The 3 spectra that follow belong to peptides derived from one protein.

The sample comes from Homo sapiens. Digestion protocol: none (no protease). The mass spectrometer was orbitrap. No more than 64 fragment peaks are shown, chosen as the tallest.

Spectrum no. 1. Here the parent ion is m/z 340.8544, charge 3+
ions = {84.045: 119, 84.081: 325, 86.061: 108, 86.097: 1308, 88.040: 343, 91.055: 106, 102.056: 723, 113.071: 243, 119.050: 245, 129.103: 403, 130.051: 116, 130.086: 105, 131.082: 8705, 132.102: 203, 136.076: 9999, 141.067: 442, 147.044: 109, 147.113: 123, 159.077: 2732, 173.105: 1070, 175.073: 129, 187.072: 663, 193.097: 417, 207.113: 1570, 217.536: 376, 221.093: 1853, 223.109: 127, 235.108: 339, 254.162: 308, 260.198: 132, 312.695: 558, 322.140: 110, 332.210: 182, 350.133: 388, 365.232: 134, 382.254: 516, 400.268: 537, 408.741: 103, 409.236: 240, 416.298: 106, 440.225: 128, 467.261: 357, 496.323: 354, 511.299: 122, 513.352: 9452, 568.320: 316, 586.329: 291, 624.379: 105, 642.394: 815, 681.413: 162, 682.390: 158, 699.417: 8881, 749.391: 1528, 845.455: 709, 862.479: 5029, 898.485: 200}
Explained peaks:
132.10  y1
260.20  y2
416.30  y3
513.35  y4
642.39  y5
699.42  y6
862.48  y7
467.26  y8++
159.08  b2
322.14  b3
496.32  y4-NH3
624.38  y5-H2O
312.70  y5-H2O++
682.39  y6-NH3
845.46  y7-NH3
141.07  b2-H2O
131.08  a2
187.07  int(GE)
193.10  int(YG-CO)
207.11  int(AY-CO)
221.09  int(YG)
235.11  int(AY)
254.16  int(PR)
350.13  int(YGE)
382.25  int(PRK)
440.23  int(GEPR)
511.30  int(EPRK)
84.05  immonium E-H2O
84.08  immonium K-NH3
86.10  immonium L/I
102.06  immonium E
136.08  immonium Y
ID: SAYGEPRKL
P(correct): 99%
Alternative assignments: none close

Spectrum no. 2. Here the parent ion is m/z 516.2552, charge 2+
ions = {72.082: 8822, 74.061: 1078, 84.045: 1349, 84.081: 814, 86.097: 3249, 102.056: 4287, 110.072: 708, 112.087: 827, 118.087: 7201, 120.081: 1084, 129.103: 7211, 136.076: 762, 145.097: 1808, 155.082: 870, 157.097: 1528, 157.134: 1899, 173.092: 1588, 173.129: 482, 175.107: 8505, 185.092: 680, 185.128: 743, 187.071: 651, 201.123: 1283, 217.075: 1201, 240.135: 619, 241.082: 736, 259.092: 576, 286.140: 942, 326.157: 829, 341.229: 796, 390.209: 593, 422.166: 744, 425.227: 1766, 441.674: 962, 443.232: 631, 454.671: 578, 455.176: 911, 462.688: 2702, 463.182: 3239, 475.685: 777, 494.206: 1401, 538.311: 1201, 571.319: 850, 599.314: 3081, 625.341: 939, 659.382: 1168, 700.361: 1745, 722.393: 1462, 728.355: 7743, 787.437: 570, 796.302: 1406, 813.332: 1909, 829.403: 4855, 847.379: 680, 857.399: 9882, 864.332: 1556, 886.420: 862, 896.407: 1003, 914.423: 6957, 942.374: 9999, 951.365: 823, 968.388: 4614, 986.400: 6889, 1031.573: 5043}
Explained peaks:
118.09  y1
175.11  y2
847.38  y7
185.13  b2
341.23  b3
599.31  b5
728.36  b6
857.40  b7
914.42  b8
157.10  y2-H2O
286.14  y3-H2O
896.41  b8-H2O
157.13  a2
571.32  a5
700.36  a6
829.40  a7
886.42  a8
187.07  int(EG)
241.08  int(EE-H2O)
259.09  int(EE)
72.08  immonium V
84.05  immonium E-H2O
86.10  immonium L/I
102.06  immonium E
112.09  immonium R-NH3
ID: ALREEEEGV
P(correct): 99%
Alternative assignments: none close

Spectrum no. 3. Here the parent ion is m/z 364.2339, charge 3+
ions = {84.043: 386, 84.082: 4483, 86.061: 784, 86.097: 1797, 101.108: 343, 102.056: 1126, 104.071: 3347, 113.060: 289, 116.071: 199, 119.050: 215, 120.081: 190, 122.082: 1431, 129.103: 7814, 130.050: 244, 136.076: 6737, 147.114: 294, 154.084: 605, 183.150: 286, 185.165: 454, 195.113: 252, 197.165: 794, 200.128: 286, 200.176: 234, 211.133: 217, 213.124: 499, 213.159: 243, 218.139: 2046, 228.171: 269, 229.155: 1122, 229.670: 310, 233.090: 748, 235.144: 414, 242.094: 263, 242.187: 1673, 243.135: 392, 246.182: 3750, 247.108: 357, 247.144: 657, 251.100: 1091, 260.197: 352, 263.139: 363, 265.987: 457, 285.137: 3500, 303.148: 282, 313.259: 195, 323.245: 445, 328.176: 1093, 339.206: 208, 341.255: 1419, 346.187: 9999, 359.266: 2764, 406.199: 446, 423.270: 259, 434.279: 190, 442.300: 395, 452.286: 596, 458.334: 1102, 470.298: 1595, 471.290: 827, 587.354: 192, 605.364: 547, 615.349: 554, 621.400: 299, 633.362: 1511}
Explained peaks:
246.18  y2
359.27  y3
458.33  y4
229.67  y4++
621.40  y5
228.17  b2
341.26  b3
470.30  b4
633.36  b5
229.16  y2-NH3
323.25  b3-H2O
452.29  b4-H2O
615.35  b5-H2O
101.11  a1
200.18  a2
313.26  a3
442.30  a4
605.36  a5
406.20  int(LEY)
84.04  immonium E-H2O
84.08  immonium K-NH3
86.10  immonium L/I
102.06  immonium E
136.08  immonium Y
ID: KVLEYVIKV
P(correct): 99%
Alternative assignments: none close

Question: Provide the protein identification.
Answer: Melanoma-associated antigen 1 (MAGEA1, P43355).

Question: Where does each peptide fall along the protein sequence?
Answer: SAYGEPRKL (230-238), KVLEYVIKV (278-286), ALREEEEGV (301-309).

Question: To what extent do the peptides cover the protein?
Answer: Out of 309 residues, 27; that is 9%.